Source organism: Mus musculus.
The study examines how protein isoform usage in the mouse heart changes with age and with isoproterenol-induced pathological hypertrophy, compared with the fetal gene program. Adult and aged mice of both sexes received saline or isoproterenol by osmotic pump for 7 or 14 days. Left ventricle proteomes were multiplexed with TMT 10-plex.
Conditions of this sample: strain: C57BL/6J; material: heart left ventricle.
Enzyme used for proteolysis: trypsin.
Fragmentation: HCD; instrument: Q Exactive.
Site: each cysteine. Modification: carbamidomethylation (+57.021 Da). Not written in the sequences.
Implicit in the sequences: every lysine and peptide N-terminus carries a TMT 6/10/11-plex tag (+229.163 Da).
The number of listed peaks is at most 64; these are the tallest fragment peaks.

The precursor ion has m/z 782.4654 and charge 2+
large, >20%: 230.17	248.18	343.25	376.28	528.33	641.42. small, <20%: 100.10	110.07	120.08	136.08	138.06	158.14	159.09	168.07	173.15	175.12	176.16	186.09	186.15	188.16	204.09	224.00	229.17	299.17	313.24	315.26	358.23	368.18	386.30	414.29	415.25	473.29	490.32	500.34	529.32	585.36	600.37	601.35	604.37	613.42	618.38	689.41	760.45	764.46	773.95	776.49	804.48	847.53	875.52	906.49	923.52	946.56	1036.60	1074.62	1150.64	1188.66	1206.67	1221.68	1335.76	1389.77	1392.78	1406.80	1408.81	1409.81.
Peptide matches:
- LANIYAAQNK 0.99
Elemental formula: C65[13C]8H120N16[15N]2O19; Calculated mass: 1562.9186 Da; Matched intensity: 71%; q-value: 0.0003; Protein match: Tetratricopeptide repeat protein 19, mitochondrial (Ttc19, Q8CC21); Organism: Mus musculus; Stretches of unproven order: none
Identified fragments: imm. Y (136.08); int(AN) (186.09); intact tag (230.17); int(ANI) (299.17); a1 (315.26); b1 (343.25); y1 (376.28); a2 (386.30); b2 (414.29); y2-NH3 (473.29); y2 (490.32); a3 (500.34); b3 (528.33); y3-H2O (600.37); y3-NH3 (601.35); a4 (613.42); y3 (618.38); b4 (641.42); y4 (689.41); y5 (760.45); precursor-NH3^2 (773.95); a5 (776.49); b5 (804.48); a6 (847.53); b6 (875.52); y6-NH3 (906.49); y6 (923.52); b7 (946.56); y7 (1036.60); b8 (1074.62); y8 (1150.64); b9 (1188.66); y9 (1221.68)